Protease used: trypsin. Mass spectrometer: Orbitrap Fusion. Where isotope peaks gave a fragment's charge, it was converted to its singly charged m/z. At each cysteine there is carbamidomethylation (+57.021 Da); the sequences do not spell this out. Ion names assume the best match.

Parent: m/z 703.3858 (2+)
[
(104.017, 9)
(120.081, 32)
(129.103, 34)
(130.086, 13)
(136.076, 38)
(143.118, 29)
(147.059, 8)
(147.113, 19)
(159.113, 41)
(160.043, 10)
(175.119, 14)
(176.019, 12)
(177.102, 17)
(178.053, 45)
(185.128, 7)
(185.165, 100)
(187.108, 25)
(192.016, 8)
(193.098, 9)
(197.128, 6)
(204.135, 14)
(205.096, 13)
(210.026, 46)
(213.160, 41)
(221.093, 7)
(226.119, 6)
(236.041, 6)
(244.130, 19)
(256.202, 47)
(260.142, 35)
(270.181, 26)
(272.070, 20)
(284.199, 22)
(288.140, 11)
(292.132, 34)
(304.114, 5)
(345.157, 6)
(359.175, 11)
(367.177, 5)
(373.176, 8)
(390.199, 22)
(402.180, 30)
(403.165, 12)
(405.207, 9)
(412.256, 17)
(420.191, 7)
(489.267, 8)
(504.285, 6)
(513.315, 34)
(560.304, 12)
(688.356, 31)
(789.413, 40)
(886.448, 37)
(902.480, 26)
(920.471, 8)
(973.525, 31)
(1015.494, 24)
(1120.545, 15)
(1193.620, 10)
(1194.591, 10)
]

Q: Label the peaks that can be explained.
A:
147.11 → y1
390.20 → y3
489.27 → y4
560.30 → y5
789.41 → y8
973.53 → y10
1193.62 → y12
213.16 → b2
270.18 → b3
504.29 → b5
129.10 → y1-H2O
130.09 → y1-NH3
373.18 → y3-NH3
185.17 → a2
292.13 → GYA internal
136.08 → imm. Y

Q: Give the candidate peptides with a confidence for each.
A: VIGYALTGAAVNEK
Confidence: 99%

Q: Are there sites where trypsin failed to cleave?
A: No, none.

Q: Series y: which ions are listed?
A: y1, y3, y4, y5, y8, y10 and y12.

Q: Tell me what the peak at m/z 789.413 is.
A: The annotation at m/z 789.413 is y8, which stands for the last 8 residues (TGAAVNEK), charge 1+.